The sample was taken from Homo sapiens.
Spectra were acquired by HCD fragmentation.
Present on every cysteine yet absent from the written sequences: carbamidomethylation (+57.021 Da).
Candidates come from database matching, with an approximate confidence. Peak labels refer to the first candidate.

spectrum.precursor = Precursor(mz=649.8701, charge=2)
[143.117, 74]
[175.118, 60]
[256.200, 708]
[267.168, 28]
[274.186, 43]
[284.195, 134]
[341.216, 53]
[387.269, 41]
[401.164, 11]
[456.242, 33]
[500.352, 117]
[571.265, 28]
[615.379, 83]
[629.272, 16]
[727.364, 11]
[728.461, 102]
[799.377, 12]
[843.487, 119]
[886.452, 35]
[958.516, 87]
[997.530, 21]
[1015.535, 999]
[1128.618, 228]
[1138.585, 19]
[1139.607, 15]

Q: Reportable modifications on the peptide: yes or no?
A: Yes. Modification(s): acetylation on the N-terminus.

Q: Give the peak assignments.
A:
a1	143.117
y1	175.118
a2	256.200
b2-NH3	267.168
y2	274.186
b2	284.195
b3	341.216
y3	387.269
internal-LGDD	401.164
b4	456.242
y4	500.352
b5	571.265
y5	615.379
y6	728.461
b7	799.377
y7	843.487
y8	958.516
y9-H2O	997.530
y9	1015.535
y10	1128.618

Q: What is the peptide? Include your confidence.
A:
#1 (ac)-KLGDDIDLIVR 99%

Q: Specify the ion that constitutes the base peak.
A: mz=1015.535; ion=y9; description=the last 9 residues (GDDIDLIVR), charge 1+

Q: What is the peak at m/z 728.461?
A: Peak at m/z 728.461, assigned y6: the last 6 residues (IDLIVR), charge 1+.

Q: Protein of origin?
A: Eukaryotic translation initiation factor 3 subunit D (EIF3D, O15371), residues 364 to 374.

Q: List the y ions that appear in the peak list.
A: y1, y2, y3, y4, y5, y6, y7, y8, y9 and y10.